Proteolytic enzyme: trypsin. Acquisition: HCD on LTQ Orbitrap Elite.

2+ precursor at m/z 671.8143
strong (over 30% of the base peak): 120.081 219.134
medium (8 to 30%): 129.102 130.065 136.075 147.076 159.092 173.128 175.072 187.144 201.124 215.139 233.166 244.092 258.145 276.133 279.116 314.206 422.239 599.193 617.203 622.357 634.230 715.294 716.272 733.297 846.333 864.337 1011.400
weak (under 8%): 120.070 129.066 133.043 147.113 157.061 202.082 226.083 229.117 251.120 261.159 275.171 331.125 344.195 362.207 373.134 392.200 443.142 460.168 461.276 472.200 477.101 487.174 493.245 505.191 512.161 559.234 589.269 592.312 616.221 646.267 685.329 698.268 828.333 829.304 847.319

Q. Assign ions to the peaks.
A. 219.134 = y_2 | 175.072 = b_2 | 505.191 = b_5 | 634.230 = b_6 | 733.297 = b_7 | 864.337 = b_8 | 1011.400 = b_9 | 201.124 = y_2-H2O | 314.206 = y_3-H2O | 461.276 = y_4-H2O | 592.312 = y_5-H2O | 157.061 = b_2-H2O | 244.092 = b_3-H2O | 487.174 = b_5-H2O | 616.221 = b_6-H2O | 617.203 = b_6-NH3 | 715.294 = b_7-H2O | 716.272 = b_7-NH3 | 846.333 = b_8-H2O | 847.319 = b_8-NH3 | 147.076 = a_2 | 187.144 = LT-CO internal | 202.082 = SN internal | 215.139 = LT internal | 229.117 = EV internal | 233.166 = FL-CO internal | 251.120 = MF-CO internal | 261.159 = FL internal | 279.116 = MF internal | 331.125 = SNE internal | 344.195 = FLT-H2O internal | 362.207 = FLT internal | 373.134 = NEE internal | 392.200 = MFL internal | 460.168 = SNEE internal | 472.200 = NEEV internal | 493.245 = MFLT internal | 120.081 = imm(F)

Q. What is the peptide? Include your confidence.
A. SSSNEEVMFLTV (99%)

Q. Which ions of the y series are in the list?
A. y2.

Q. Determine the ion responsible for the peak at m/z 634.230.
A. At m/z 634.230 the ion is b_6, which denotes the first 6 residues (SSSNEE), charge 1+.

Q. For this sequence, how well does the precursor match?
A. m/z calculated: 671.8134. Resulting error: +1.4 ppm.

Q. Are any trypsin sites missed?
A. No, none.